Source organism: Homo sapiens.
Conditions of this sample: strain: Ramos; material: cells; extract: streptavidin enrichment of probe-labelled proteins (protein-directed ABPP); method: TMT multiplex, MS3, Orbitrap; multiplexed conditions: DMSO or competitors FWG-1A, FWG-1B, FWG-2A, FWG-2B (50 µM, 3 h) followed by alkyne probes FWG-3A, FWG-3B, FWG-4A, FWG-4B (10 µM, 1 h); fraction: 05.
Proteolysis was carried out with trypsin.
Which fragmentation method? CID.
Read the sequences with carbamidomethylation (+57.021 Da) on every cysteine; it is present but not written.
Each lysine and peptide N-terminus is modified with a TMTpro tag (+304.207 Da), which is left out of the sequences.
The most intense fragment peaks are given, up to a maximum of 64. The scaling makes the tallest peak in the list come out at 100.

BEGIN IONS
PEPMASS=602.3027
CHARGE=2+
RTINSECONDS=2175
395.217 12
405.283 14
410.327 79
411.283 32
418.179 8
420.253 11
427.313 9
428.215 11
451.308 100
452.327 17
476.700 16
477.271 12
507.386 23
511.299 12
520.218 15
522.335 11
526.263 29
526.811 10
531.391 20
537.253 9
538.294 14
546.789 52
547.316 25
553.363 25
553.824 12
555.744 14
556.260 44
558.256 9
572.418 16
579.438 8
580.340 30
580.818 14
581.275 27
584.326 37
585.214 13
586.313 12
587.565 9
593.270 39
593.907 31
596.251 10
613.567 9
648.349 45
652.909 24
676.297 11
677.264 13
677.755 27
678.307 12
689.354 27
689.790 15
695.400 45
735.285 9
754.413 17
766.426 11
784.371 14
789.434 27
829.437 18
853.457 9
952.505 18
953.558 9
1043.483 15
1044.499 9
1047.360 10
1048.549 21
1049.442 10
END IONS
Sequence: DLDMYSR
Assignment confidence: 90%
PTMs: only the fixed ones; Chemical formula: C45[13C]7H83N11[15N]2O17S; Error: -1.5 ppm; Species: Homo sapiens; Observed mass: 1202.591 Da; Order not shown by the fragments: L2-D3, M4-R7
Assignments:
ion	m/z
b1	420.253
y4	556.260
b3	648.349
y6	784.371